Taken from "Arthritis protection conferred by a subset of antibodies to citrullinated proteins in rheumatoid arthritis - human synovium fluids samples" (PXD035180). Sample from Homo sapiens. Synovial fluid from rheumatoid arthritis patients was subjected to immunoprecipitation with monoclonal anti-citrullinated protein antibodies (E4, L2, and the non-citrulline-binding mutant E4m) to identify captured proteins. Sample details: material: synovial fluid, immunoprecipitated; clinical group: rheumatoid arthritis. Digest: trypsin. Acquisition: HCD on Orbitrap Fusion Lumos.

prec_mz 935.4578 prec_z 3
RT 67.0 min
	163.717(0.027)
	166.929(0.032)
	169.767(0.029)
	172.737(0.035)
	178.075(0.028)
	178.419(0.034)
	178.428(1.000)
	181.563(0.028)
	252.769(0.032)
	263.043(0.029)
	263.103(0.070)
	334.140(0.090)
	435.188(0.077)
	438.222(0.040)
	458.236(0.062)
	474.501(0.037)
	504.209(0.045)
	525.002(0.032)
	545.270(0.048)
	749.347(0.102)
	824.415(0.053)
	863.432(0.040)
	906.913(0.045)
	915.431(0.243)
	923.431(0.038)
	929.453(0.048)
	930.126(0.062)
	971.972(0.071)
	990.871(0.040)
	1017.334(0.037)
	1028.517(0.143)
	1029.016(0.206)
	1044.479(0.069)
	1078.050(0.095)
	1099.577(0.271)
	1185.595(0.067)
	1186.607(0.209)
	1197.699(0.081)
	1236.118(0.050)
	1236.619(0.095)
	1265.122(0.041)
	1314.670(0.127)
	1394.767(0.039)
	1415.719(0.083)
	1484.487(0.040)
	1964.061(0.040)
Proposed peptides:
* [Formyl]-YAATSQVLLPSKDVMQGTDEHVVC[Carbamidomethyl]K (unlikely)
Observed mass: 2803.352 Da
Assigned peaks: 1044.479 (y9); 915.431 (y16^2); 971.972 (y17^2); 1028.517 (y18^2); 1078.050 (y19^2); 1185.595 (y21^2); 1236.118 (y22^2); 824.415 (y22^3); 263.103 (b2); 334.140 (b3); 435.188 (b4); 749.347 (b7); 906.913 (y16-17^2); 504.209 (b5-18); 929.453 (precursor-18^3); 1029.016 (y18^2 isotope); 1236.619 (y22^2 isotope)